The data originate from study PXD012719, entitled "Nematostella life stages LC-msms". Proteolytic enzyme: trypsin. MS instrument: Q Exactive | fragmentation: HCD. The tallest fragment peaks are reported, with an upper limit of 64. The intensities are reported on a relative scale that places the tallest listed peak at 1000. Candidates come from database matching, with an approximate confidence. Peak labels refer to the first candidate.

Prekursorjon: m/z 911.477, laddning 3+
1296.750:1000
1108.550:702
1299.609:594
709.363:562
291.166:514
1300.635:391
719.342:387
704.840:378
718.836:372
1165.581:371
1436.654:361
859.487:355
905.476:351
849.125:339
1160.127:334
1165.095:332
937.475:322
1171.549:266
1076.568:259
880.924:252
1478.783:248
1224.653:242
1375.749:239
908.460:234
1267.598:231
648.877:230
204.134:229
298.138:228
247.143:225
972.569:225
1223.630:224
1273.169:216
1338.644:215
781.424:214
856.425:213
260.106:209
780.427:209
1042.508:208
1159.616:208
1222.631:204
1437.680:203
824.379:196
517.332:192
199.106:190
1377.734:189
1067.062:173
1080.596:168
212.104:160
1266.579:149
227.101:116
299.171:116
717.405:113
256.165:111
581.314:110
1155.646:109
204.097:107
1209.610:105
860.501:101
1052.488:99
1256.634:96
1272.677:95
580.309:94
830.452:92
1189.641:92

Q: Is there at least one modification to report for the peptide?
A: No modifications to list.

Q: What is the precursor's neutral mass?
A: 2731.409 Da, from (m/z − 1.00728) × 3.

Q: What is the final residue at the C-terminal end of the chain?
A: Lysine, written K.

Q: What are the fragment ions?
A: 204.134 y2; 291.166 y3; 517.332 y5; 859.487 y9; 972.569 y10; 1296.750 y13; 648.877 y13 2+; 717.405 y14 2+; 709.363 b7; 856.425 b8; 1042.508 b9; 1171.549 b10; 1299.609 b11; 1436.654 b12; 718.836 b12 2+; 824.379 b14 2+; 880.924 b15 2+; 937.475 b16 2+; 1108.550 b20 2+; 1165.095 b21 2+; 1256.634 b23-NH3 2+; 905.476 p-H2O 3+; 199.106 int(PT); 212.104 int(PN); 719.342 b12 2+ iso1

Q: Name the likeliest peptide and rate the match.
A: RPTAPADFWEQHPNIIGGLDLLSGK - 99%

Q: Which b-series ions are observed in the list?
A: b7, b8, b9, b10, b11, b12, b14, b15, b16, b20 and b21.